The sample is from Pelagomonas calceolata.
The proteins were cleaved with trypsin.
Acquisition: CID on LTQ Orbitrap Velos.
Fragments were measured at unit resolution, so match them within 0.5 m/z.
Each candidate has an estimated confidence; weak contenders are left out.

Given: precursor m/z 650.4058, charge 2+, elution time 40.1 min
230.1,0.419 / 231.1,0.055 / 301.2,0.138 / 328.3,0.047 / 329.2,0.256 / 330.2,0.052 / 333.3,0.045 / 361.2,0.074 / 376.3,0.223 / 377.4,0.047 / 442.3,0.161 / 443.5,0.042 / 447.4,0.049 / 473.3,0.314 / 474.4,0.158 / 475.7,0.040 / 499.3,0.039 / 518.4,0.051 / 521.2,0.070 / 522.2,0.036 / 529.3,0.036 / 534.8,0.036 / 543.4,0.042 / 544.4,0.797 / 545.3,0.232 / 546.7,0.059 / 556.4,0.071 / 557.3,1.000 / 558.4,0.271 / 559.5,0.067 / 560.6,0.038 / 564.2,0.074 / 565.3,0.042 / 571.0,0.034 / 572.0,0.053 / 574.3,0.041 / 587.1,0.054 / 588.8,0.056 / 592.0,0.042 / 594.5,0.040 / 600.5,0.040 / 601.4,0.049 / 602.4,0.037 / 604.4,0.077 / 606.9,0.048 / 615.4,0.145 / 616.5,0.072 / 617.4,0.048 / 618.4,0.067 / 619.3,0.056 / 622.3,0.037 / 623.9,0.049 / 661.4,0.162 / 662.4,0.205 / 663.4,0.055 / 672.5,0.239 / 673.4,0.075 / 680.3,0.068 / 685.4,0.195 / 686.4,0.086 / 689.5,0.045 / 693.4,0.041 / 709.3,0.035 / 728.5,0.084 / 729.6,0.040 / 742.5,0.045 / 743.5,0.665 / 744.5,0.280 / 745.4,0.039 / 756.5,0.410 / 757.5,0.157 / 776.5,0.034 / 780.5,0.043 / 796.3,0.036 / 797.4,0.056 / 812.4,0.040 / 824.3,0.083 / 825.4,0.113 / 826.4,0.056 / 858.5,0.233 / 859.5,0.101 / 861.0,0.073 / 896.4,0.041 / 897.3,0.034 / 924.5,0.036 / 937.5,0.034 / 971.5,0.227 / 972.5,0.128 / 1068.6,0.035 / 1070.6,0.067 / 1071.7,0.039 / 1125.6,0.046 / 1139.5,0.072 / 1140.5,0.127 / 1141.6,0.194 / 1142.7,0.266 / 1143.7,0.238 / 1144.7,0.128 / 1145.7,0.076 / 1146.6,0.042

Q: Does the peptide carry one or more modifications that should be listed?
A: Modified: yes (a TMT 6/10/11-plex tag on the N-terminus and a TMT 6/10/11-plex tag on K9).

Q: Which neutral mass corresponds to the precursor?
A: Evaluating 2 × (m/z − 1.00728) gives 1298.797 Da.

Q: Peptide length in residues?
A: A total of 9 residues.

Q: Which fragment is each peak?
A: b3 at 557.3, y3 at 544.4, y6 at 743.5, b6 at 756.5, y6 isotope at 744.5, b3 isotope at 558.4, b1 at 329.2, y5 at 672.5, y7 at 858.5, y3 isotope at 545.3, y8 at 971.5, y1 at 376.3, b5 at 685.4, b2 at 442.3, b6 isotope at 757.5, y4 at 615.4, a1 at 301.2, y8 isotope at 972.5, y7 isotope at 859.5, b5 isotope at 686.4, a6 at 728.5, y5 isotope at 673.4, y4 isotope at 616.5, y2 at 447.4, y1 isotope at 377.4, b2 isotope at 443.5, a3 at 529.3, b8 at 924.5

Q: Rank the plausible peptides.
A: (tmt)-VIDAGAPAK(tmt)
Confidence: 0.99